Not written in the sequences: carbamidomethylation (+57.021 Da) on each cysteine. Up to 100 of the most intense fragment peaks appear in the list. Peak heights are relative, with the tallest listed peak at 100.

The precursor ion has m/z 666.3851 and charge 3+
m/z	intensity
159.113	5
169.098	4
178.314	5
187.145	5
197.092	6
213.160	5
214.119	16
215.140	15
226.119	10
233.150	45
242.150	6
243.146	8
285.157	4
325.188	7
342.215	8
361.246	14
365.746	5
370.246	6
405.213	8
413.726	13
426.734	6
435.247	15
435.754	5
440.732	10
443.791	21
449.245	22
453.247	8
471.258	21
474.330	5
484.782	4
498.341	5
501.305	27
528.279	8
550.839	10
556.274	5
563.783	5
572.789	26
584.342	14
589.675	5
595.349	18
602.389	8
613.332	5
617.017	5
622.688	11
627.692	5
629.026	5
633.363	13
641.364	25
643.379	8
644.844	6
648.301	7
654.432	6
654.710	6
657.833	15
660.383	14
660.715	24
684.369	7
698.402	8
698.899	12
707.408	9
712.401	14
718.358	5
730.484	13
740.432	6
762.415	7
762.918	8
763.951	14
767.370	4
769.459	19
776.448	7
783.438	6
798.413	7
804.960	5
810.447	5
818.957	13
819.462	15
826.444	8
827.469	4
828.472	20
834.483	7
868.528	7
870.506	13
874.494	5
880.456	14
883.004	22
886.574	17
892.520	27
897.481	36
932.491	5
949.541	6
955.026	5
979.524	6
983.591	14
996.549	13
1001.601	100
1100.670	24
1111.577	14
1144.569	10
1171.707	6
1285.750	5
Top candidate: VNKEIQNAVN(+0.98)GVKQIKTL (firm, 99%)
Modifications: deamidation on N10
Formula: C87H153N25O28
Calculated mass: 1996.1317 Da
Precursor mass error: +0.9 ppm
Bonds covered: 15 of 17
Source protein: Clusterin (CLU, P10909)
What each peak is: 197.092: b2-NH3; 214.119: b2; 215.140: y2-H2O; 233.150: y2; 242.150: int(IQ); 243.146: int(NK); 285.157: int(NAV); 325.188: b3-NH3; 342.215: b3; 361.246: y3; 365.746: y6++; 370.246: int(KQI); 405.213: b7-NH3++; 413.726: b7++; 440.732: b8-NH3++; 443.791: y8++; 449.245: b8++; 453.247: b4-H2O; 471.258: b4; 474.330: y4; 498.341: int(KQIK); 501.305: y9++; 550.839: y10++; 584.342: b5; 595.349: y16+++; 602.389: y5; 633.363: y17+++; 643.379: y12++; 660.383: p-H2O+++; 660.715: p-NH3+++; 698.402: y13-H2O++; 698.899: y13-NH3++; 707.408: y13++; 712.401: b6; 730.484: y6; 762.415: b14++; 762.918: b14++ 13C; 763.951: y14++; 810.447: b15-NH3++; 818.957: b15++; 819.462: y15-H2O++; 826.444: b7; 828.472: y15++; 874.494: b16-NH3++; 880.456: b8-NH3; 883.004: b16++; 886.574: y8; 892.520: y16++; 897.481: b8; 949.541: y17++; 979.524: b9-NH3; 983.591: y9-H2O; 996.549: b9; 1001.601: y9; 1100.670: y10; 1111.577: b10; 1171.707: y11; 1285.750: y12

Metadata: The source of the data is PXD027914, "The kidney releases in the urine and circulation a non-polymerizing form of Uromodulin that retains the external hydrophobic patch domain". Sample species: Homo sapiens. The sample: method: Orbitrap Fusion Lumos, chymotrypsin digest, EThcD. Digestion enzyme: chymotrypsin. Fragmentation technique: HCD.